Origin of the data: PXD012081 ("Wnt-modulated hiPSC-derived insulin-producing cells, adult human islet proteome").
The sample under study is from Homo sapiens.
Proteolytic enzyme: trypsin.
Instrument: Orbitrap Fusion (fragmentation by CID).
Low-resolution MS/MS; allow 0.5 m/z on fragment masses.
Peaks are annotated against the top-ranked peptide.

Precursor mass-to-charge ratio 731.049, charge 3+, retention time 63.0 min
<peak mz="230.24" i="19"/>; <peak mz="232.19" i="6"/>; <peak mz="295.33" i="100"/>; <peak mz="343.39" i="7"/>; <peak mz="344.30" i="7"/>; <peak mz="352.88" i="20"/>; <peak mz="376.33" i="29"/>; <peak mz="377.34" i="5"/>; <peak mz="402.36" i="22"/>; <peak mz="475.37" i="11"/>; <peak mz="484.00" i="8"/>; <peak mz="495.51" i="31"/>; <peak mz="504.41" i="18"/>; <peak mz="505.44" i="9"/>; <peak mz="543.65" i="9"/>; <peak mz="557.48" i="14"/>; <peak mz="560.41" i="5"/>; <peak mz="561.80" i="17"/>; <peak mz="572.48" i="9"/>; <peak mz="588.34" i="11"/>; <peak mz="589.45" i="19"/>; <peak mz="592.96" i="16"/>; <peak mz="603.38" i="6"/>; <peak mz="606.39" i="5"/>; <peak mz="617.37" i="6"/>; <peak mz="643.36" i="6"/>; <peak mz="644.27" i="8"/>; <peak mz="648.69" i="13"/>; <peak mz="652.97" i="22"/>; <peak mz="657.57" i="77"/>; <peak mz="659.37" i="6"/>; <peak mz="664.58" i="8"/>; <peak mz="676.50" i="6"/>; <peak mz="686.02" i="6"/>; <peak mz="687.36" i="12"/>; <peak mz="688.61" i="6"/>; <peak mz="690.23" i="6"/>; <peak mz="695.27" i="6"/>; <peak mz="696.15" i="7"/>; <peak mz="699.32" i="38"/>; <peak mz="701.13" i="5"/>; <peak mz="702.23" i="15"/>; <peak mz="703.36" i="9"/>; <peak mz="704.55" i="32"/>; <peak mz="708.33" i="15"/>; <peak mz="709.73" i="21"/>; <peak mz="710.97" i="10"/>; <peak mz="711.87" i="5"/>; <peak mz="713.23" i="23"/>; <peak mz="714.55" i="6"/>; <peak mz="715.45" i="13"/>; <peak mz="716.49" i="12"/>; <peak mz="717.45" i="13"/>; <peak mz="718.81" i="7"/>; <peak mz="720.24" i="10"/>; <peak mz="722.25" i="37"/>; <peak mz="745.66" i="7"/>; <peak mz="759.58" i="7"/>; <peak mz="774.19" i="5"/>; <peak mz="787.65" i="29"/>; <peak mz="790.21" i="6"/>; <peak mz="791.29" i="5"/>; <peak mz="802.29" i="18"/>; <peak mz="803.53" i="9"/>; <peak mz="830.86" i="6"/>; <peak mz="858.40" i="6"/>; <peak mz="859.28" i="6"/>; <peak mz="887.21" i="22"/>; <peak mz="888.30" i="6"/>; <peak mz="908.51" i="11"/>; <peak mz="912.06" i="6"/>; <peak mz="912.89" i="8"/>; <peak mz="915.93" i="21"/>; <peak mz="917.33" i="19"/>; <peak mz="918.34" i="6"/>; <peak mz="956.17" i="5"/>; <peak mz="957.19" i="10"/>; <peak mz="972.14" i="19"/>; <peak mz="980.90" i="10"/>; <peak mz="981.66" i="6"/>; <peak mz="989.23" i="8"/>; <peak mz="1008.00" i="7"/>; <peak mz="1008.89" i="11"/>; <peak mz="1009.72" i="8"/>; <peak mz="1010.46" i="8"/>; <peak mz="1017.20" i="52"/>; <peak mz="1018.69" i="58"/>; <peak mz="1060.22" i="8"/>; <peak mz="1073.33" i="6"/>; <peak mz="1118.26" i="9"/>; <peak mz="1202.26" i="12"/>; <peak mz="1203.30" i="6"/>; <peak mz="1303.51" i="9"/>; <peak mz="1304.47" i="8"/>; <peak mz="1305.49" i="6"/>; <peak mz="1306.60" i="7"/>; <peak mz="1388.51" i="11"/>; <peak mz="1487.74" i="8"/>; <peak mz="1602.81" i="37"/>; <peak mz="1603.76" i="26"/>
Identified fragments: [(295.33, "y3²⁺"), (352.88, "y4²⁺"), (376.33, "y1"), (377.34, "y1 iso1"), (402.36, "y5²⁺"), (475.37, "b2"), (495.51, "y7²⁺"), (572.48, "y3-NH3"), (588.34, "b3"), (589.45, "y3"), (592.96, "b8-H2O²⁺"), (652.97, "y9²⁺"), (686.02, "b10-H2O²⁺"), (687.36, "y4-NH3"), (702.23, "b4"), (704.55, "y4"), (745.66, "y11²⁺"), (759.58, "b5"), (802.29, "b12²⁺ or y12²⁺"), (859.28, "y13²⁺"), (908.51, "b14²⁺"), (915.93, "y14²⁺"), (1388.51, "b10"), (1487.74, "b11"), (1602.81, "b12")]
Candidates, best first:
#1 [TMT6plex]-MNINGQWEGEVN[Deamidated]GRK[TMT6plex], secure
Elemental formula: C88[13C]8H153N25[15N]2O29S; Theoretical neutral mass: 2190.1257 Da; Backbone bonds with an ion: 11 of 14; Order not fixed by the main ion series: W7-E8, G9-E10, G13-R14